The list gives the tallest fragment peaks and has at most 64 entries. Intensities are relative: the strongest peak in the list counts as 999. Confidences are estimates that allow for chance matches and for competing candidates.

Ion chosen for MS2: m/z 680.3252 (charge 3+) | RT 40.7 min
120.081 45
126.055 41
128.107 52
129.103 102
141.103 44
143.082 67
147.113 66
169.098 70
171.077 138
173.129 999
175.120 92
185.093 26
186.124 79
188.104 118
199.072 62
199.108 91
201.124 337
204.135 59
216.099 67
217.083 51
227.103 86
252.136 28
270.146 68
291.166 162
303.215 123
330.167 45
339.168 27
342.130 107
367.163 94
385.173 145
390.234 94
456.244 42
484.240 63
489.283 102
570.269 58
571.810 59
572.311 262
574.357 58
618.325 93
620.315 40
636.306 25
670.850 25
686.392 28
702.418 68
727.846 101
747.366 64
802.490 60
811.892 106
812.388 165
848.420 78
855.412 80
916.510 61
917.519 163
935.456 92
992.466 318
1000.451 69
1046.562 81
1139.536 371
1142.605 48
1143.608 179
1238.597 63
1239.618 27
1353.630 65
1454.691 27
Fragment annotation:
| m/z | ion |
|---|---|
| 120.08 | immonium F |
| 141.10 | PA-28 internal |
| 169.10 | PA internal |
| 173.13 | a2 |
| 175.12 | y1 |
| 185.09 | SP internal |
| 199.07 | ES-18 internal |
| 201.12 | b2 |
| 217.08 | ES internal |
| 252.14 | PAT-18 internal |
| 270.15 | PAT internal |
| 303.22 | y2 |
| 330.17 | b3 |
| 385.17 | ESPA internal |
| 484.24 | PATDV internal |
| 489.28 | y4 |
| 570.27 | y10^2 |
| 618.33 | y5 |
| 727.85 | y13^2 |
| 747.37 | y6 |
| 811.89 | y15^2 |
| 812.39 | y15^2 13C |
| 848.42 | y7 |
| 855.41 | y16^2 |
| 935.46 | y8 |
| 992.47 | y9 |
| 1139.54 | y10 |
| 1238.60 | y11 |
| 1353.63 | y12 |
| 1454.69 | y13 |
Suggested sequence: SLESPATDVFGSTEEGEKR
Assignment confidence: firm, 99%
Elemental formula: C85H135N23O35
Error: +2.3 ppm
Explained intensity: 59%
Cleavages seen: 15 of 18
Organism: Homo sapiens
Order not shown by the fragments: S1-L2, P5-A6, G16-E17
Probably co-isolated: NTPEDVQALVSGK (2+, m/z 679.35): y1 147.11, y2 204.14, b2 216.10, y3 291.17, y4 390.23, y6 574.36, y7 702.42, y9 916.51, y11 1142.61

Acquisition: The material is from Homo sapiens. Fragmentation | HCD.